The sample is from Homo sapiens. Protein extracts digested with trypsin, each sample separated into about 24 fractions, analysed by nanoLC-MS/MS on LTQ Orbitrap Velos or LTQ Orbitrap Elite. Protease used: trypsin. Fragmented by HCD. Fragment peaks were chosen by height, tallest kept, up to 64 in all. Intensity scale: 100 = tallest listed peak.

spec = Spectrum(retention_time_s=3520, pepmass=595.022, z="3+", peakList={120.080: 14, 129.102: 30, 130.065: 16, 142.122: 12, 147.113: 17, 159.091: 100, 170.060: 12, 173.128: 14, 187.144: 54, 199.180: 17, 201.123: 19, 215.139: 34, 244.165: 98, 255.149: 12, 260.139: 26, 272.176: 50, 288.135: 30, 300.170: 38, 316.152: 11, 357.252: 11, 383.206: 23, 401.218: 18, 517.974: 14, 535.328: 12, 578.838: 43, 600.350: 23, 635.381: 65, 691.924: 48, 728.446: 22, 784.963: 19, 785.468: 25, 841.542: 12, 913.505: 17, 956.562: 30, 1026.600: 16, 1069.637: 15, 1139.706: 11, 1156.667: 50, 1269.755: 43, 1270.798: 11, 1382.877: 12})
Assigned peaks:
147.113 y1 +K
244.165 y2 +P
357.252 y3 +L
600.350 y5 +GW
728.446 y6 +K
956.562 y8 +DL
1069.637 y9 +I
535.328 y9++
1156.667 y10 +S
578.838 y10++
1269.755 y11 +L
635.381 y11++
691.924 y12++ +L
784.963 y13++ +W
215.139 b2 +LT
401.218 b3 +W
129.102 y1-H2O
383.206 b3-H2O
187.144 a2
173.128 int LS-CO
201.123 int LS
260.139 int TW-CO
272.176 int WL-CO
288.135 int TW
300.170 int WL
316.152 int SID
159.091 Imm-W
785.468 y13++ M+1
Sequence: LTWLLSIDLKGWLPK (99%)
Modifications: none | Chemical formula: C88H139N19O20 | Matched intensity: 85% | Backbone bonds with an ion: 11 of 14 | Organism: Homo sapiens